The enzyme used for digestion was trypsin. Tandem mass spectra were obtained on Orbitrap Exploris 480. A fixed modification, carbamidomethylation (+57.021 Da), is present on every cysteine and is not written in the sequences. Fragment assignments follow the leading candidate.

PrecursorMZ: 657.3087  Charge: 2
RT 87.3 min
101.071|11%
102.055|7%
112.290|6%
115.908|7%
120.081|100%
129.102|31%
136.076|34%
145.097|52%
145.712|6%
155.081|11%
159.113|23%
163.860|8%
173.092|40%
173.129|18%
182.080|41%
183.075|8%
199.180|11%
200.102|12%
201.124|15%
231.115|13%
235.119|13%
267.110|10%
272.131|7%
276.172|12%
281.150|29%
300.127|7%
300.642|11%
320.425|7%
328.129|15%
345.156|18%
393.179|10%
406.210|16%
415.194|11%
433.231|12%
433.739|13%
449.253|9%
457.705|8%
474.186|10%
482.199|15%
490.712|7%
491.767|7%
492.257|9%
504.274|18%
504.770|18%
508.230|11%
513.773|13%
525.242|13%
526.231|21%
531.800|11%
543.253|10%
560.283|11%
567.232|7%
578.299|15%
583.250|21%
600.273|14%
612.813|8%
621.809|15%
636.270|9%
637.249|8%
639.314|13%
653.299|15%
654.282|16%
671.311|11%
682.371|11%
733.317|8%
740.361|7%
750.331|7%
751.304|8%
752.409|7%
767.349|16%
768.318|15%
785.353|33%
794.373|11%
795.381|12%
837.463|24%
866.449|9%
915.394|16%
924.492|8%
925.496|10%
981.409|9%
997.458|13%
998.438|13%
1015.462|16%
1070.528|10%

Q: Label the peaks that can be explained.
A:
182.080 y1 +Y
281.150 y2 +V
200.102 b2 +QA
415.194 b4 +TN
543.253 b5 +Q
600.273 b6 +G
671.311 b7 +A
785.353 b8 +N
183.075 b2-NH3
525.242 b5-H2O
526.231 b5-NH3
583.250 b6-NH3
653.299 b7-H2O
654.282 b7-NH3
767.349 b8-H2O
915.394 b9-NH3
1015.462 b10-H2O
101.071 a1
120.081 immonium F
136.076 immonium Y

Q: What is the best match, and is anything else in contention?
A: QATNQGANFTVY, very strong, 99%

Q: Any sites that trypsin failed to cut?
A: None were missed.